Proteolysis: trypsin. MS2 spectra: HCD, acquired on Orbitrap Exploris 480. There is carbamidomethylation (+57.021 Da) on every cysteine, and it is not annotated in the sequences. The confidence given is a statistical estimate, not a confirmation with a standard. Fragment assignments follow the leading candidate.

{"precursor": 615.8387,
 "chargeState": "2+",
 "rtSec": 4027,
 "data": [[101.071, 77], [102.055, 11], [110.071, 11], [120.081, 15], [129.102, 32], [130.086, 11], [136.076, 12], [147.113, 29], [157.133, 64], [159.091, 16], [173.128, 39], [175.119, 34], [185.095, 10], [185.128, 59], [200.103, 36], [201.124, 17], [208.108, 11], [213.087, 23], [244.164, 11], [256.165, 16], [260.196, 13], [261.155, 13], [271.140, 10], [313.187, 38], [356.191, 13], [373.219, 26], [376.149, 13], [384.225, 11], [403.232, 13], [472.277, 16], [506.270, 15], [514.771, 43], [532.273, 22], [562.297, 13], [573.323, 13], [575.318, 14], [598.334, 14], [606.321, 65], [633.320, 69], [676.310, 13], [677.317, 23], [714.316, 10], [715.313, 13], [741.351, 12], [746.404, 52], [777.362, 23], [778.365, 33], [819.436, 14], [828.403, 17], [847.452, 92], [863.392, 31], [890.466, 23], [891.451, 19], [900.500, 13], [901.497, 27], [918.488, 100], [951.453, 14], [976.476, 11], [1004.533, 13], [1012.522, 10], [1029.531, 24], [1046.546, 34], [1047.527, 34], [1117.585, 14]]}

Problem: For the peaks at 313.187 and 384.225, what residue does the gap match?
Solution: The gap comes to 71.038. The residue that fits is alanine (A), residue mass 71.037.

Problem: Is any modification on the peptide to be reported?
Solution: No, there is none to report.

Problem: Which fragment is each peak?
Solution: 175.119 y1, 403.232 y3, 532.273 y4, 633.320 y5, 746.404 y6, 847.452 y7, 918.488 y8, 1046.546 y9, 1117.585 y10, 185.128 b2, 313.187 b3, 384.225 b4, 514.771 y9-H2O 2+, 157.133 a2, 200.103 AQ internal, 271.140 AQA internal, 101.071 immonium Q, 102.055 immonium E

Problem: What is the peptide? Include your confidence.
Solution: LAQATLTEIDR - 99%

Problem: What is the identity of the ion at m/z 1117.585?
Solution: m/z 1117.585 is due to y10, that is, the last 10 residues (AQATLTEIDR), charge 1+.